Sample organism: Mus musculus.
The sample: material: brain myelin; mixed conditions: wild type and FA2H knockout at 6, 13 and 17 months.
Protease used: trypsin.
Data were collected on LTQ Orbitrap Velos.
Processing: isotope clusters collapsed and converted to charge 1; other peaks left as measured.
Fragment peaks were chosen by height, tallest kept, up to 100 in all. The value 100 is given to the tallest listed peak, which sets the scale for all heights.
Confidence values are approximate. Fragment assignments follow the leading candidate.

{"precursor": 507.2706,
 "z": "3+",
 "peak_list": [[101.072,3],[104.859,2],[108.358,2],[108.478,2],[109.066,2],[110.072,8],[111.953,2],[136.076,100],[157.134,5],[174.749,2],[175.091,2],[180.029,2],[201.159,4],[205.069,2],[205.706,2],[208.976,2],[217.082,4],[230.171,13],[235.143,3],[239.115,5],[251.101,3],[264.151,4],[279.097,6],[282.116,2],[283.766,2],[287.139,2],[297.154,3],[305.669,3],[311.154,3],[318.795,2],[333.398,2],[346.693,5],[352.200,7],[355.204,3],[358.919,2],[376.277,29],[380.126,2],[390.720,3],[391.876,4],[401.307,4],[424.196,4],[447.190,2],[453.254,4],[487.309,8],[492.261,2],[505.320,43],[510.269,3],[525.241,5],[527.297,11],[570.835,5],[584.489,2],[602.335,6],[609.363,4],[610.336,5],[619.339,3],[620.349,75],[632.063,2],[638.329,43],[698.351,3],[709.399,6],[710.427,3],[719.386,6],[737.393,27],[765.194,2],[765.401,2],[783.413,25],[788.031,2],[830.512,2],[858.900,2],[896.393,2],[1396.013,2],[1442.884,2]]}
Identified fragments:
mz,ion
101.072,immonium Q
110.072,immonium H
136.076,immonium Y
230.171,tag ion
239.115,internal TH
251.101,internal YD-CO
279.097,internal YD
287.139,internal TGQ
311.154,b6-NH3²⁺
352.200,b3
376.277,y1
424.196,internal HTGQ
487.309,y2-H2O
492.261,b5-H2O
505.320,y2
510.269,b5
602.335,y3-H2O
610.336,a6
620.349,y3
638.329,b6
709.399,a7
719.386,b7-H2O
737.393,b7
765.401,y4-H2O
783.413,y4
Top hit: ITHTGQVYDEK[TMT6plex] (confidence 99%)
Mods: a TMT 6/10/11-plex tag on K11
Chemical formula: C64[13C]4H107N16[15N]O22
Calculated monoisotopic mass: 1518.7881 Da
Precursor mass error: +1.2 ppm
Matched intensity: 76%
Cleavages seen: 7 of 10
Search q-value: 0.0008
Measured neutral mass: 1518.790 Da
Order not shown by the fragments: I1-H3, T4-G5